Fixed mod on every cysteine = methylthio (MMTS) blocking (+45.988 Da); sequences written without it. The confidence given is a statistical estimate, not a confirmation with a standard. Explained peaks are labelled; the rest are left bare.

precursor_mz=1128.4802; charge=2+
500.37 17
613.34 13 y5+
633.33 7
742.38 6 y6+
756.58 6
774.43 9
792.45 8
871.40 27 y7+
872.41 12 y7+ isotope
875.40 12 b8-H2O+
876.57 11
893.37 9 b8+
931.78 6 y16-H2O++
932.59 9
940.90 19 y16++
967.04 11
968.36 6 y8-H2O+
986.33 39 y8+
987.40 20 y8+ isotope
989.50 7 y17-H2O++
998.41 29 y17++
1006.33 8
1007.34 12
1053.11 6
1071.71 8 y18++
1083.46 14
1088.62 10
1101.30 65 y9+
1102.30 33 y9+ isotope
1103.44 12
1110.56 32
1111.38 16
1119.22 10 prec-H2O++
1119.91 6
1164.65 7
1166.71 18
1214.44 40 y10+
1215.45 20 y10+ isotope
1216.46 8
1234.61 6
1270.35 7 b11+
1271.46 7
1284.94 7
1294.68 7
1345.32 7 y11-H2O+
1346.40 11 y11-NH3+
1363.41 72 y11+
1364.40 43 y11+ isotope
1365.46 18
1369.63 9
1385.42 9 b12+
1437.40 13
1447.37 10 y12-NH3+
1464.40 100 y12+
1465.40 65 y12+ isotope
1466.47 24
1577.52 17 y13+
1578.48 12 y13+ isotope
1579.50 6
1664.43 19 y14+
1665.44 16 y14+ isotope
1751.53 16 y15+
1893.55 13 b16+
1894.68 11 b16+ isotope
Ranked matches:
#1 LFDESSLTCLDDEELHESK [90%]
Formula: C94H146N22O38S2
Theoretical neutral mass: 2254.9610 Da
Precursor error: -6.7 ppm
Intensity explained: 71%
Bonds covered: 15 of 18
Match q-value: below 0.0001
Source protein: Chitin-binding type-2 domain-containing protein (BEMITA_LOCUS8949, A0A9P0AGF1)
Organism: Bemisia tabaci
Measured neutral mass: 2254.946 Da
Residues the ladder does not order: L15-H16, E17-K19

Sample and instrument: Source organism: Bemisia tabaci. Adults ground in liquid nitrogen, TCA-acetone precipitation, urea solubilisation, DTT reduction, MMTS blocking, trypsin digestion, SPE desalting; nanoLC C18 on LTQ Orbitrap Velos, top-10 DDA, triplicate injections with blanks. Experimental condition: material: whole adult insects; medium: cotton seedlings. The proteins were cleaved with trypsin. The experiment used LTQ Orbitrap Velos as its mass spectrometer. The fragment scans are low resolution (about ±0.5 m/z).